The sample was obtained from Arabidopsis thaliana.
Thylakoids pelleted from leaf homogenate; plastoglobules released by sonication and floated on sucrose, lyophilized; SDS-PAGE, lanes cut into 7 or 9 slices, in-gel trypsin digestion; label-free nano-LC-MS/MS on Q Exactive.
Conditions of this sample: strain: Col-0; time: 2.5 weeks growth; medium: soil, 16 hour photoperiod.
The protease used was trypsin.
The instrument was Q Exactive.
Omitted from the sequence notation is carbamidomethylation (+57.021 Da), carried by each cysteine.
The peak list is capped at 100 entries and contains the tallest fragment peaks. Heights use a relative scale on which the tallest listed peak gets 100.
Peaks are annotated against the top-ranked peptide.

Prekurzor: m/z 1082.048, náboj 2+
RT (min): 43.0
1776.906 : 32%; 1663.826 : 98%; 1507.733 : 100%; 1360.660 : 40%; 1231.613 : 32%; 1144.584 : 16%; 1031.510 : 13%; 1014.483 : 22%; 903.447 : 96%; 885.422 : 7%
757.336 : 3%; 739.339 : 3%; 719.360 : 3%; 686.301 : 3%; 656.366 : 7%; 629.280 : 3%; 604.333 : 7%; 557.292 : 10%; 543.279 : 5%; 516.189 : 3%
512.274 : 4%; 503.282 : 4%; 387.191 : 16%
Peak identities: 503.282 y5 | 604.333 y6 +T | 719.360 y7 +D | 903.447 y9 +PS | 1031.510 y10 +Q | 1144.584 y11 +L | 1231.613 y12 +S | 1360.660 y13 +E | 1507.733 y14 +F | 1663.826 y16 +GV | 1776.906 y17 +I | 387.191 b4 | 557.292 b6 +IG | 656.366 b7 +V | 885.422 y9-H2O | 1014.483 y10-NH3 | 629.280 PSDTDL internal
First choice: TGEVIGVFESLQPSDTDLGAK [0.99]
Calculated monoisotopic mass: 2162.0743 Da; Backbone bonds with an ion: 12 of 20; Precursor neutral mass: 2162.081 Da; Cleavage: one end was not made by the enzyme